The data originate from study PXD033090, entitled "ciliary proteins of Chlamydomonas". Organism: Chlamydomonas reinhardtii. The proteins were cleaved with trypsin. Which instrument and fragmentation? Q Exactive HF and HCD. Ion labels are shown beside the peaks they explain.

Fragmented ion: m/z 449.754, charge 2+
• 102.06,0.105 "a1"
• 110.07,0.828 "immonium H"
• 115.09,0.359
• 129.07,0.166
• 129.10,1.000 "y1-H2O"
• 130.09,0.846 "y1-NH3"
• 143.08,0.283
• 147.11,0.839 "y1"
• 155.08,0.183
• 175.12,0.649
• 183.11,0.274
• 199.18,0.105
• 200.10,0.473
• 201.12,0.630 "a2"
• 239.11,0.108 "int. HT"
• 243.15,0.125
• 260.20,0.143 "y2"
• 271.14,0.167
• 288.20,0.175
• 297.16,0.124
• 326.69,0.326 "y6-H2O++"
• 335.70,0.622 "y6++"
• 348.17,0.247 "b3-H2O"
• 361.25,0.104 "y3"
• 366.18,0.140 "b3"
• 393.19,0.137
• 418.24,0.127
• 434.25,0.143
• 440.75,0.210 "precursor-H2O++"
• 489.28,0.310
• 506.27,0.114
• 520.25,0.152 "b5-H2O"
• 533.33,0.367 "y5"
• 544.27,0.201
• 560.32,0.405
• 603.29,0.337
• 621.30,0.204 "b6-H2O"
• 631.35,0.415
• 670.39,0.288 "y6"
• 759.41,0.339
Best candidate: EVHTATIK (near certain, 99%)
Chemical formula: C39H67N11O13 | Matched intensity: 56% | Bonds covered: 5 of 7 | Protein: Uncharacterized protein (CHLRE_12g508100v5, A8IK96) | Position in protein: 155-162 | Protein's organism: Chlamydomonas reinhardtii | Precursor neutral mass: 897.493 Da